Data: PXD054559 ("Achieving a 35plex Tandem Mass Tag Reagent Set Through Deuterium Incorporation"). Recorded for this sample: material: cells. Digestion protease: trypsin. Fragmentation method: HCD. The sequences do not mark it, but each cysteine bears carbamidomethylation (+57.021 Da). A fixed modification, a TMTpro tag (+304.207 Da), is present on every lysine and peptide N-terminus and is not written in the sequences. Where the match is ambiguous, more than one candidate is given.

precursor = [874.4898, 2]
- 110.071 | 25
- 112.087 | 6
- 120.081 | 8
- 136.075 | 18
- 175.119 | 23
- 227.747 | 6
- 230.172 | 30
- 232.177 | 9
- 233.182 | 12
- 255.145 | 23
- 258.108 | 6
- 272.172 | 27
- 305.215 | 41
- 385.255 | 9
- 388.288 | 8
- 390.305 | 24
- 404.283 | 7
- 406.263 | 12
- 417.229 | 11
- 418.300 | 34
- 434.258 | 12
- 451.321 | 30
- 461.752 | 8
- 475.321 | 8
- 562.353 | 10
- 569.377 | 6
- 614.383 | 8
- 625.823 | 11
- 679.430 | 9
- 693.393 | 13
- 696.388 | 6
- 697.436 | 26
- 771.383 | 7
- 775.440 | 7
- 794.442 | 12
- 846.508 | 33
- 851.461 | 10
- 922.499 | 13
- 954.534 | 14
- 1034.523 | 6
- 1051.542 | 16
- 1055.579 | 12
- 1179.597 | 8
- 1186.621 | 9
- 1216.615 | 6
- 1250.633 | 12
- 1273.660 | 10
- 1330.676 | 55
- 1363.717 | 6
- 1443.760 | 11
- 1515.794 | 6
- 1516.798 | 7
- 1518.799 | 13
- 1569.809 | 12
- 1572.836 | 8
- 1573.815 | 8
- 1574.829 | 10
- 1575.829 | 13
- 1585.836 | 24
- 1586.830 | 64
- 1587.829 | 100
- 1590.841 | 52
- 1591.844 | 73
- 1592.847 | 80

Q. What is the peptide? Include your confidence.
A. IGSMTGAEQALLPR 99%

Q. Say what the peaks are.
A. R-NH3 immonium 112.087; y1 175.119; y2-NH3 255.145; internal GAE 258.108; y2 272.172; tag ion 305.215; y3 385.255; a1 390.305; b1 418.300; b2 475.321; b3 562.353; y5 569.377; b4 693.393; y6 697.436; b5 794.442; b6 851.461; b7 922.499; y9 954.534; b8 1051.542; y10 1055.579; b9 1179.597; y11 1186.621; b10 1250.633; y12 1273.660; y13 1330.676; b11 1363.717

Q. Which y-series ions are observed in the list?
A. y1, y2, y3, y5, y6, y9, y10, y11, y12 and y13.

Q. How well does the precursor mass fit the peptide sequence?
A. The calculated m/z equals 874.4884; accordingly, the error equals +1.6 ppm.

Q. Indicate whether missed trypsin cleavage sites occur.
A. None present.